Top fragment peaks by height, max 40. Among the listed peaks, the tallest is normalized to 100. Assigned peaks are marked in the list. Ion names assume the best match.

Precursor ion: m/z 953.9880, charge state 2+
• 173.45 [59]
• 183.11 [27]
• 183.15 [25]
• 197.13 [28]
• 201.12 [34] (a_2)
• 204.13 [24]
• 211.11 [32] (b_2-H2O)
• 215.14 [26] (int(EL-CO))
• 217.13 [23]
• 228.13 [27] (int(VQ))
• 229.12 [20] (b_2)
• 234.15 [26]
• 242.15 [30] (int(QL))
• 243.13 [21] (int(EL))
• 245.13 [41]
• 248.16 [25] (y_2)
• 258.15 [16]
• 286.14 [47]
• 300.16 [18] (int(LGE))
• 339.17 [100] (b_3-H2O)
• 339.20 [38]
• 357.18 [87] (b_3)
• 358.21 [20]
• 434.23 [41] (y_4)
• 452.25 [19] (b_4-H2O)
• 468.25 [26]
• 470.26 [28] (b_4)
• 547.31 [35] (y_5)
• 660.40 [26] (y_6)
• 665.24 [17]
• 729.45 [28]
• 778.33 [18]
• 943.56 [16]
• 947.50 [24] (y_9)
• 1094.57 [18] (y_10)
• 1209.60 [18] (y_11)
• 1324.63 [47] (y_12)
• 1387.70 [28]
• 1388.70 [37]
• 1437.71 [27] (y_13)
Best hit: EVQLIDDFSAELLGETK
Posterior probability: 99%
Could also be: n/a
Chemical formula: C84H135N19O31 | Precursor error: +2.3 ppm | Explained intensity: 56% | Backbone bonds with an ion: 11 of 16 | Protein match: Serine-type D-Ala-D-Ala carboxypeptidase (dac, D5RE18) | Observed mass: 1905.961 Da

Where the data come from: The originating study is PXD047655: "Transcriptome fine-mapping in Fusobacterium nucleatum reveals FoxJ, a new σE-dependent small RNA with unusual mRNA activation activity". Sampled organism(s): Fusobacterium nucleatum subsp. nucleatum ATCC 23726. Experimental condition: strain: ATCC 23726; material: cells; genome: NZ_CP028109.1. Protease used: trypsin. Run on Orbitrap Fusion, fragmented with HCD.